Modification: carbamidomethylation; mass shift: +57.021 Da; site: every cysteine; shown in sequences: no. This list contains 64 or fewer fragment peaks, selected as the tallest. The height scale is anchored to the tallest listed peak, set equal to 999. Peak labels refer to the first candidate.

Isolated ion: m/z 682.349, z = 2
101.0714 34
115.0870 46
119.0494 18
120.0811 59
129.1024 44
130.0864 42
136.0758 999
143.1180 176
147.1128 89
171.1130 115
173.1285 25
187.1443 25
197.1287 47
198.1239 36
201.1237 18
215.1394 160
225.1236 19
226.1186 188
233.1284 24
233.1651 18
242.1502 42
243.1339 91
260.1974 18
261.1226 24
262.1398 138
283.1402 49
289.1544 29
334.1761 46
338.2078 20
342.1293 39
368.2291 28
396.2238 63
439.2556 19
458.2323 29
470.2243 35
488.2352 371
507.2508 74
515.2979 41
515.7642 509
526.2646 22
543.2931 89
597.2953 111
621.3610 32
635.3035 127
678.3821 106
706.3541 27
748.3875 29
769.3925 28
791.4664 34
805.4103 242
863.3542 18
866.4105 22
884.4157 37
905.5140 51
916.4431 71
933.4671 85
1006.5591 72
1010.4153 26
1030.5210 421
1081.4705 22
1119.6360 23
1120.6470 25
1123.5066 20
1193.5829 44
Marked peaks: 101.0714 (imm(Q)), 120.0811 (imm(F)), 129.1024 (y1-H2O), 130.0864 (y1-NH3), 136.0758 (imm(Y)), 143.1180 (a2), 147.1128 (y1), 171.1130 (b2), 198.1239 (int. PQ-CO), 226.1186 (int. PQ), 233.1284 (int. YP-CO), 261.1226 (int. YP), 262.1398 (y2), 283.1402 (int. PQG), 334.1761 (b3), 342.1293 (int. PED), 396.2238 (int. PQGL), 458.2323 (y8-H2O^2+), 470.2243 (y4-H2O), 488.2352 (y4), 507.2508 (y9-NH3^2+), 515.7642 (y9^2+), 543.2931 (int. PQGLF), 597.2953 (y10^2+), 635.3035 (y5), 748.3875 (y6), 805.4103 (y7), 916.4431 (y8-NH3), 933.4671 (y8), 1030.5210 (y9), 1193.5829 (y10)
Candidates, best first:
1) GIYPQGLFPEDK (99%)
Mods: none; Chemical formula: C64H94N14O19; Intensity explained: 78%; Species: Synechocystis sp.; Observed mass: 1362.683 Da

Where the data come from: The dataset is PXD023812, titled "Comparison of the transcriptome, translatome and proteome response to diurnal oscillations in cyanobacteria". Organism of origin: Synechocystis sp. PCC 6803 substr. GT-I. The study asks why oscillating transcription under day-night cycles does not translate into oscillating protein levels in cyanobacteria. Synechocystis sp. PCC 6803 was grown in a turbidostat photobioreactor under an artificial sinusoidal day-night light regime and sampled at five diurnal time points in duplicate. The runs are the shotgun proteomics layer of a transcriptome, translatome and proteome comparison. Recorded for this sample: strain: PCC 6803 substrain GT-I; material: cells; medium: BG-11; setting: turbidostat photobioreactor, artificial day-night light regime, 7% CO2. Protease for the digest: trypsin. Fragment spectra were generated by HCD and measured on Q Exactive HF.